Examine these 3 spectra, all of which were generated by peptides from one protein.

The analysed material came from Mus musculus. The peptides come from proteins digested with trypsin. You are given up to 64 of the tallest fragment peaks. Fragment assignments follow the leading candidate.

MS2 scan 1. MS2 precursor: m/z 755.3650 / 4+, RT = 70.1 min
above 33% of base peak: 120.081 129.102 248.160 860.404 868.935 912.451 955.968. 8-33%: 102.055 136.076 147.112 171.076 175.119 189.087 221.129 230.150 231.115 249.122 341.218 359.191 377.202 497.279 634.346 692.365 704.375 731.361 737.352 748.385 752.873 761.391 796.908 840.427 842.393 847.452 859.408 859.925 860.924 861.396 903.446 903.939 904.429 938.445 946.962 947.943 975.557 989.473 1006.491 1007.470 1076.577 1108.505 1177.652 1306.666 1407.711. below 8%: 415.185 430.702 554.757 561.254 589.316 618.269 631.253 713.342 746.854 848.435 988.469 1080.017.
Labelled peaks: y1 +K at 147.112; y2 +T at 248.160; y3 +E at 377.202; y6 +GSL at 634.346; y7 +N at 748.385; y8 +V at 847.452; y9 +K at 975.557; y10 +T at 1076.577; y11 +T at 1177.652; y11++ at 589.316; y12 +E at 1306.666; y13 +T at 1407.711; y13++ at 704.375; y14++ +N at 761.391; y15++ +A at 796.908; y16++ +S at 840.427; y17++ +G at 868.935; y18++ +S at 912.451; y19++ +S at 955.968; y20++ +T at 1006.491; y21++ +F at 1080.017; b2 +TK at 230.150; b5 +SEN[+0.9840] at 561.254; b6 +G at 618.269; b7 +L at 731.361; b8 +E at 860.404; b8++ at 430.702; b9 +F at 1007.470; b10 +T at 1108.505; b10++ at 554.757; y1-H2O at 129.102; y3-H2O at 359.191; y14-NH3++ at 752.873; y17-H2O++ at 859.925; y18-H2O++ at 903.446; y18-NH3++ at 903.939; y19-H2O++ at 946.962; b7-H2O at 713.342; b8-H2O at 842.393; b9-H2O at 989.473; int. TS-H2O at 171.076; int. TS at 189.087; int. FT-CO at 221.129; int. FT-H2O at 231.115; int. FT at 249.122; int. EN[+0.9840]GL at 415.185; E immonium at 102.055; F immonium at 120.081
Ranking:
- TKSEN[+0.9840]GLEFTSSGSANTETTKVNGSLETK - fairly confident, 95%

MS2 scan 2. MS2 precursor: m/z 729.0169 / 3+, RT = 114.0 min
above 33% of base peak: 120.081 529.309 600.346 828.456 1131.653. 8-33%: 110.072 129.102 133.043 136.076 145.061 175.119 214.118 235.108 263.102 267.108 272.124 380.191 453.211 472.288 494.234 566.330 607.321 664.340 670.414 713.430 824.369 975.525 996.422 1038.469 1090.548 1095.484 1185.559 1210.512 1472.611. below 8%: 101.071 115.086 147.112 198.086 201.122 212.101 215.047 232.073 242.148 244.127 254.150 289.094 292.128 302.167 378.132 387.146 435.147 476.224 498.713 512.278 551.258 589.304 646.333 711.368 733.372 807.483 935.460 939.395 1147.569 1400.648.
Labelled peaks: y1 +R at 175.119; y4 +PSI at 472.288; y5 +G at 529.309; y6 +A at 600.346; y7 +I at 713.430; y8 +D at 828.456; y9 +F at 975.525; y10 +D at 1090.548; b2 +EH at 267.108; b3 +I at 380.191; b4 +N at 494.234; b5 +L at 607.321; b6 +G at 664.340; b7 +C[+57.0215] at 824.369; b8 +D[+57.0215] at 996.422; b8++ at 498.713; b9 +V at 1095.484; b10 +D at 1210.512; b12 +FD at 1472.611; y5-NH3 at 512.278; b4-H2O at 476.224; b5-H2O at 589.304; b6-H2O at 646.333; int. SI at 201.122; int. DF-CO at 235.108; int. IAG at 242.148; int. D[+57.0215]V-CO at 244.127; int. DF at 263.102; int. D[+57.0215]V at 272.124; int. DFD at 378.132; H immonium at 110.072; F immonium at 120.081; C(cam) immonium at 133.043
Ranking:
- EHINLGC[+57.0215]D[+57.0215]VDFDIAGPSIR - fairly confident, 85%

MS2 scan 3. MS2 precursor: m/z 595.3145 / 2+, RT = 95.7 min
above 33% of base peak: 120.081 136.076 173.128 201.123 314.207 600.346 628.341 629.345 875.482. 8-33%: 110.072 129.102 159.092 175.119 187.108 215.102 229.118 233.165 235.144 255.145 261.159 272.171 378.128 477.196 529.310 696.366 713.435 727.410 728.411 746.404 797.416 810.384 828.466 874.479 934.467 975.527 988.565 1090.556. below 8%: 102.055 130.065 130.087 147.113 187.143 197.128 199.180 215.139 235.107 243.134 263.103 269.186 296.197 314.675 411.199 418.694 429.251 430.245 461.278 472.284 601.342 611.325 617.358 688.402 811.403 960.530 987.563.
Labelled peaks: y1 +R at 175.119; y4 +PSI at 472.284; y5 +G at 529.310; y6 +A at 600.346; y7 +I at 713.435; y8 +D at 828.466; y9 +F at 975.527; y10 +D at 1090.556; b2 +VD at 215.102; b4 +FD at 477.196; a2 at 187.108; int. DFD at 378.128; F immonium at 120.081
Ranking:
- VDFDIAGPSIR - confident, 99%

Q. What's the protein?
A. Non-selective voltage-gated ion channel VDAC1 (Vdac1, Q60932).

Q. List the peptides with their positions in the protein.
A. TKSENGLEFTSSGSANTETTKVNGSLETK (46-74), EHINLGCDVDFDIAGPSIR (134-152), VDFDIAGPSIR (142-152).

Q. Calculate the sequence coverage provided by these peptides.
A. 48 of 296 amino acid residues (16%).